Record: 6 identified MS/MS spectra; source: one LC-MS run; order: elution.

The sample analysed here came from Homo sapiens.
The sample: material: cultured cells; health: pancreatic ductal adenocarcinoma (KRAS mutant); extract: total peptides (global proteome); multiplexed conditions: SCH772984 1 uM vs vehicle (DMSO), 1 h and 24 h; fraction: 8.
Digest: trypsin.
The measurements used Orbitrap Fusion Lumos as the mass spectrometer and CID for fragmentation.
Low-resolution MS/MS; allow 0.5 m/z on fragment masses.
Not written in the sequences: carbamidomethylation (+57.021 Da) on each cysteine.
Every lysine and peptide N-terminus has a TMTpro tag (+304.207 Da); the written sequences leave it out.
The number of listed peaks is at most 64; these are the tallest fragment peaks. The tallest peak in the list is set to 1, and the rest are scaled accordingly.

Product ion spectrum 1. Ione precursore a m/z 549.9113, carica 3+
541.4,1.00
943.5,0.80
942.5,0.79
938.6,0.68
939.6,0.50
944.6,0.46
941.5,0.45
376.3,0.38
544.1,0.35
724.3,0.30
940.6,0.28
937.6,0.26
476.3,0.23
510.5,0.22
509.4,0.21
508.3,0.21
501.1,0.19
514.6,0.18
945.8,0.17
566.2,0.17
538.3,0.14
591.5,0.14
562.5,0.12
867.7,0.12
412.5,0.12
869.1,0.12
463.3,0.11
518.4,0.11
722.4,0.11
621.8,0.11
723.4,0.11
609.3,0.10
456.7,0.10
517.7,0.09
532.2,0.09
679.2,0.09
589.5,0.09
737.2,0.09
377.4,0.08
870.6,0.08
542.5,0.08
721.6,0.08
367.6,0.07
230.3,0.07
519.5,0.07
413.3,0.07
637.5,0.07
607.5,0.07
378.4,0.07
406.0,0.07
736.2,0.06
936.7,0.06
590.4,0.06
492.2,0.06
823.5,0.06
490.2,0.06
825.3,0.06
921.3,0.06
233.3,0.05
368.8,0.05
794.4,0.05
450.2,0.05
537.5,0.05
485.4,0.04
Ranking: {"SSDCASGLCCAR": "90%"}
Mods: only the fixed ones | Mass error: -0.9 ppm | Bonds covered: 5 of 11 | Measured neutral mass: 1646.712 Da
What each peak is:
* 566.2 = y4
* 679.2 = y5
* 823.5 = y7
* 412.5 = y7^2
* 825.3 = b5
* 456.7 = b6^2
* 485.4 = b7^2
* 621.8 = b9^2
* 476.3 = b7-H2O^2
* 544.1 = prec-H2O^3

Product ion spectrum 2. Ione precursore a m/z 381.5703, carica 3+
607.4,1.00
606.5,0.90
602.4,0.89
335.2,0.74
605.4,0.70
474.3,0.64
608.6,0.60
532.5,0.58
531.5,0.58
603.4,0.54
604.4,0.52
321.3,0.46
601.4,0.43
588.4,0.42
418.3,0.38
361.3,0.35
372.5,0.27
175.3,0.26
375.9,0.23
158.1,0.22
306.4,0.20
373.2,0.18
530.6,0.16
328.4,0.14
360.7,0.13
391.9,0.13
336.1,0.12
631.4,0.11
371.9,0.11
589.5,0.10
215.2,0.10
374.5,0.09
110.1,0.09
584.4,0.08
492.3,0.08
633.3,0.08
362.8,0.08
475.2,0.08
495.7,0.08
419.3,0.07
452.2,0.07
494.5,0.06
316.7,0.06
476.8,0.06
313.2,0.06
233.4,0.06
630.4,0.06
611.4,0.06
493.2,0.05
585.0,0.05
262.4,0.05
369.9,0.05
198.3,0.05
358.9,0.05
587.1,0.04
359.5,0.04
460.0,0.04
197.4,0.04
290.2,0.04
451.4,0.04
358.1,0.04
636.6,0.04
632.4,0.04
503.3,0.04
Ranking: {"NLHLVSR": "99%"}
Mods: only the fixed ones | Mass error: -0.1 ppm | Bonds covered: 6 of 6 | Measured neutral mass: 1141.689 Da
What each peak is:
* 175.3 = y1
* 262.4 = y2
* 361.3 = y3
* 474.3 = y4
* 611.4 = y5
* 306.4 = y5^2
* 362.8 = y6^2
* 532.5 = b2
* 335.2 = b3^2
* 391.9 = b4^2
* 158.1 = y1-NH3
* 375.9 = prec-H2O^3
* 110.1 = imm(H)
* 475.2 = y4 isotope

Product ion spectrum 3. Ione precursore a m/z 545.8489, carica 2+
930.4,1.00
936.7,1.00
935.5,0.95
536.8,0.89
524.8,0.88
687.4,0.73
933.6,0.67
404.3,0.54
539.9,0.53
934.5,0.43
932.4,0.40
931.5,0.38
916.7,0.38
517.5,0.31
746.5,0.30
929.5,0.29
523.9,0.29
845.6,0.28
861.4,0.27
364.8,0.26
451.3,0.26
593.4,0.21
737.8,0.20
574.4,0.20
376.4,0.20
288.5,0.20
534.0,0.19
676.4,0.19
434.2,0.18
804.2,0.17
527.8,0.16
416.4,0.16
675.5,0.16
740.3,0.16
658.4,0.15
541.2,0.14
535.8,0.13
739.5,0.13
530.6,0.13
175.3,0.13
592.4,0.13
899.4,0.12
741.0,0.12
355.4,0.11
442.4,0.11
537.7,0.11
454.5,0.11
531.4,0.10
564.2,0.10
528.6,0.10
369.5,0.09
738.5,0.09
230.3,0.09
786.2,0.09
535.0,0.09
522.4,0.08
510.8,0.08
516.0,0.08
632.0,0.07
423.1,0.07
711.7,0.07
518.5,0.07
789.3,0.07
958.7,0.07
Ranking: {"VIGTAVAR": "99%"}
Mods: only the fixed ones | Mass error: +0.2 ppm | Bonds covered: 5 of 7 | Measured neutral mass: 1089.683 Da
What each peak is:
* 175.3 = y1
* 416.4 = y4
* 687.4 = y7
* 404.3 = b1
* 675.5 = b4
* 746.5 = b5
* 845.6 = b6
* 916.7 = b7
* 376.4 = a1
* 517.5 = b2 or y5
* 574.4 = y6 or b3
* 536.8 = prec-H2O^2

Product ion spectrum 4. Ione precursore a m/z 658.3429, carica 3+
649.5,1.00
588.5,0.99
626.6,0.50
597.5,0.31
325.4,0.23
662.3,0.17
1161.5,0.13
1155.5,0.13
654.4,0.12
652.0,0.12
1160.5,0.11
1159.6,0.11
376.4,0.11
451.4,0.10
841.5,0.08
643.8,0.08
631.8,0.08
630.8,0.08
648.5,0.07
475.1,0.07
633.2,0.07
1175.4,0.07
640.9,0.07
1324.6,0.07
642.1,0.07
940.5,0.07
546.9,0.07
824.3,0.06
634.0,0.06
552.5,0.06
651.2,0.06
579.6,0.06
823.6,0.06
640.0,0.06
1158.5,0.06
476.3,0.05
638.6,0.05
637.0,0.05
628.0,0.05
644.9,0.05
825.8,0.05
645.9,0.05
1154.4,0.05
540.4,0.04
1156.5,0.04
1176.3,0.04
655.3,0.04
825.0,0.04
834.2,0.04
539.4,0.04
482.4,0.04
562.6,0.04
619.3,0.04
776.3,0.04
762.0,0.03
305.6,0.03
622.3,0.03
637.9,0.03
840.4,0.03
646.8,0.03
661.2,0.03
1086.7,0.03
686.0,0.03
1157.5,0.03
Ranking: {"TGDQQEETMPTK": "90%"}
Mods: only the fixed ones | Mass error: +0.0 ppm | Bonds covered: 6 of 11 | Measured neutral mass: 1972.007 Da
What each peak is:
* 451.4 = y1
* 552.5 = y2
* 649.5 = y3
* 325.4 = y3^2
* 482.4 = b6^2
* 546.9 = b7^2
* 597.5 = b8^2
* 1324.6 = b9
* 762.0 = b11^2
* 588.5 = b8-H2O^2

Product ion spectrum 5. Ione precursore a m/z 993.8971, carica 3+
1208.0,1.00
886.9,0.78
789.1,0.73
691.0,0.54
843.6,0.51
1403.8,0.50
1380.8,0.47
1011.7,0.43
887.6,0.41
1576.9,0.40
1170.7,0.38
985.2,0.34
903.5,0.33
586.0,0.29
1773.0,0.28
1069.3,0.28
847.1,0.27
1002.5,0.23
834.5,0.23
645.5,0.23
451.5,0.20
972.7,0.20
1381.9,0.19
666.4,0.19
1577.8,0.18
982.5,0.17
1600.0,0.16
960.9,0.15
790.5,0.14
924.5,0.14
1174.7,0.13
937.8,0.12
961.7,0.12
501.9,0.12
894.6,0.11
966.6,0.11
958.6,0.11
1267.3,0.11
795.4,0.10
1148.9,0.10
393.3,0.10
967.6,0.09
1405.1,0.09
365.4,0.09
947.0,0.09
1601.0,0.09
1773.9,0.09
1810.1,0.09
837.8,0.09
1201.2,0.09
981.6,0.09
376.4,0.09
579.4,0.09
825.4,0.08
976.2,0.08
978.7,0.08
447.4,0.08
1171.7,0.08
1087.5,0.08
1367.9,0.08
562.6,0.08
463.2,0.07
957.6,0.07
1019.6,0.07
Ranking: {"AAPTPTPAPVPVPVPLPAPAPAPHGEAR": "90%"}
Mods: only the fixed ones | Mass error: +0.9 ppm | Bonds covered: 13 of 27 | Measured neutral mass: 2978.669 Da
What each peak is:
* 666.4 = y6
* 834.5 = y8
* 1002.5 = y10
* 501.9 = y10^2
* 1170.7 = y12
* 1380.8 = y14
* 691.0 = y14^2
* 1576.9 = y16
* 789.1 = y16^2
* 1773.0 = y18
* 886.9 = y18^2
* 985.2 = y20^2
* 1069.3 = y22^2
* 1267.3 = y26^2
* 376.4 = b1
* 447.4 = b2
* 645.5 = b4
* 843.6 = b6
* 1011.7 = b8
* 1403.8 = b12
* 1600.0 = b14
* 1810.1 = b16
* 1367.9 = b26^2
* 976.2 = y20-H2O^2
* 1148.9 = b22-H2O^2
* 586.0 = y12^2 or y18-H2O^3
* 1171.7 = y12 isotope
* 1381.9 = y14 isotope
* 1577.8 = y16 isotope
* 1601.0 = b14 isotope
* 1773.9 = y18 isotope

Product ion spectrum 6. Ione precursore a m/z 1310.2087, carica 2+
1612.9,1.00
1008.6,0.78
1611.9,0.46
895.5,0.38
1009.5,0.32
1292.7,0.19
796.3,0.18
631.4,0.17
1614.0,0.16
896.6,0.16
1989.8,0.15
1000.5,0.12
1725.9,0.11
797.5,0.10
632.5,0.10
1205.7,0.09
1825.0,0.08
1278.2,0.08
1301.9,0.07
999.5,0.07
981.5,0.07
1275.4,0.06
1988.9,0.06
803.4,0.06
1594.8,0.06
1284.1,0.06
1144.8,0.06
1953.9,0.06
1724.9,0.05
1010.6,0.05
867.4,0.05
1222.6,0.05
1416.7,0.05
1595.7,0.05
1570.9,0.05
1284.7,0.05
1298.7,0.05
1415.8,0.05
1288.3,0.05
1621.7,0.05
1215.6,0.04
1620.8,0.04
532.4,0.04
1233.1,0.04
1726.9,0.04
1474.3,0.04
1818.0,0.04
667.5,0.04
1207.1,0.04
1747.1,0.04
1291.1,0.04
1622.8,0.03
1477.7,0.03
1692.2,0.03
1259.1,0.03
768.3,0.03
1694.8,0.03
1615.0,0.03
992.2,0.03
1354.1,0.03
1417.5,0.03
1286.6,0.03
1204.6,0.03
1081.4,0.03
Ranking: {"NTFEVIPVNSAGSPVGDVPFIR": "90%"}
Mods: only the fixed ones | Mass error: -0.0 ppm | Bonds covered: 9 of 21 | Measured neutral mass: 2618.403 Da
What each peak is:
* 532.4 = y4
* 631.4 = y5
* 803.4 = y7
* 999.5 = y9
* 1415.8 = y14
* 1611.9 = y16
* 1724.9 = y17
* 667.5 = b3
* 796.3 = b4
* 895.5 = b5
* 1008.6 = b6
* 1204.6 = b8
* 1620.8 = b13
* 1988.9 = b17
* 981.5 = y9-H2O
* 1284.7 = y13-NH3
* 1594.8 = y16-NH3
* 797.5 = b4 isotope
* 896.6 = b5 isotope
* 1009.5 = b6 isotope
* 1416.7 = y14 isotope
* 1595.7 = y16-NH3 isotope
* 1621.7 = b13 isotope